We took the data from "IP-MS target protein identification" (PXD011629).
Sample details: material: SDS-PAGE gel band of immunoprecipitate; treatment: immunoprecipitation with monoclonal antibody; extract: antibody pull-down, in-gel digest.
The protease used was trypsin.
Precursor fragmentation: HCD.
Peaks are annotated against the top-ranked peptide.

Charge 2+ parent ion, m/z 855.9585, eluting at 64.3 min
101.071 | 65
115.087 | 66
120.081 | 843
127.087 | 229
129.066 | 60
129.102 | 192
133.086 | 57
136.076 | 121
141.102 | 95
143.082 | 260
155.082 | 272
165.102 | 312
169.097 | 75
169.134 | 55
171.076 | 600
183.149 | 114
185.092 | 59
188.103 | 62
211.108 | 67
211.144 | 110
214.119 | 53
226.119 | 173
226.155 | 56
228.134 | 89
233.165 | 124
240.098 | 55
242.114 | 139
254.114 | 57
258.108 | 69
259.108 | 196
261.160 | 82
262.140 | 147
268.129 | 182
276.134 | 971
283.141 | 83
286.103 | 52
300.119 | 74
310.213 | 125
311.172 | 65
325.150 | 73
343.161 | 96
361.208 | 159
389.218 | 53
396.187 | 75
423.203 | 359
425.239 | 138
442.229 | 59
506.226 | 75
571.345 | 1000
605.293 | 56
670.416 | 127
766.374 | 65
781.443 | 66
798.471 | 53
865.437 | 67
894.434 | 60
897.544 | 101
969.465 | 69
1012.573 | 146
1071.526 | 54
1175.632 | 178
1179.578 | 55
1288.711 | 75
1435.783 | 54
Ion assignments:
262.140 y2 +DK
361.208 y3 +V
571.345 y5 +PI
670.416 y6 +V
798.471 y7 +Q
897.544 y8 +V
1012.573 y9 +D
1175.632 y10 +Y
1288.711 y11 +L
1435.783 y12 +F
276.134 b2 +FQ
423.203 b3 +F
129.102 y1-H2O
781.443 y7-NH3
259.108 b2-NH3
183.149 internal-PI-CO
211.144 internal-PI
228.134 internal-VQ
233.165 internal-FL-CO
261.160 internal-FL
310.213 internal-VPI
343.161 internal-DVQ
389.218 internal-QFL
425.239 internal-PIVD
442.229 internal-DVQV
506.226 internal-YDVQ
101.071 immonium Q
120.081 immonium F
136.076 immonium Y
Top hit: FQFLYDVQVPIVDK [very strong, 99%]
Precursor error: -0.2 ppm
Matched intensity: 60%
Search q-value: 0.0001
Protein's organism: Homo sapiens
Precursor neutral mass: 1709.902 Da